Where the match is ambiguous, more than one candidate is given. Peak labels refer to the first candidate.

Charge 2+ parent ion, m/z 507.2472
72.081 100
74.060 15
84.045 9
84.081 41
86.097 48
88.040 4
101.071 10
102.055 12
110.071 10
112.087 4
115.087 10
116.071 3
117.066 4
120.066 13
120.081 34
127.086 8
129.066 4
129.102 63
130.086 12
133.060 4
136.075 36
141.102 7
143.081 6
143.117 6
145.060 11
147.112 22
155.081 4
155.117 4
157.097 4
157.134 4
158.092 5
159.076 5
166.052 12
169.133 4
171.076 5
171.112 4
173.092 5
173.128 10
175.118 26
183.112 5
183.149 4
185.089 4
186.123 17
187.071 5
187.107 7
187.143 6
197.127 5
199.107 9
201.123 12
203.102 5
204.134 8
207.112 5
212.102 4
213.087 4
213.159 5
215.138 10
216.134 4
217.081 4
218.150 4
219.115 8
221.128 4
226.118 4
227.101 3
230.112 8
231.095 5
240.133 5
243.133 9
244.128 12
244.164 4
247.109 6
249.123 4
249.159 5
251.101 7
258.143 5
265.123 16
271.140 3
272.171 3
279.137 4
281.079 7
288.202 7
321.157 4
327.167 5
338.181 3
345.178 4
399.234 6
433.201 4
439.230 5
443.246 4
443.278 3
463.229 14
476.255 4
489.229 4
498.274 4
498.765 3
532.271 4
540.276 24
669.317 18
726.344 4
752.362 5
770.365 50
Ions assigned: 175.118 y1, 338.181 y2, 439.230 y3, 540.276 y4, 669.317 y5, 770.365 y6, 145.060 b2, 244.128 b3, 345.178 b4, 158.092 y1-NH3, 321.157 y2-NH3, 752.362 y6-H2O, 226.118 b3-H2O, 327.167 b4-H2O, 117.066 a2, 216.134 a3, 240.133 internal GVT-H2O, 258.143 internal GVT, 72.081 V immonium, 74.060 T immonium, 84.045 E-H2O immonium, 102.055 E immonium, 112.087 R-NH3 immonium, 136.075 Y immonium
Top hit: SGVTETTYR
Confidence: firm
Modified residues: none | Chemical formula: C42H68N12O17 | Error: -2.7 ppm | Explained intensity: 36% | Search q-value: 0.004 | Cleavage: one end was not made by the enzyme | Order not fixed by the main ion series: S1-G2

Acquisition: Digestion was done with trypsin. Data were collected with HCD fragmentation on Q Exactive Plus.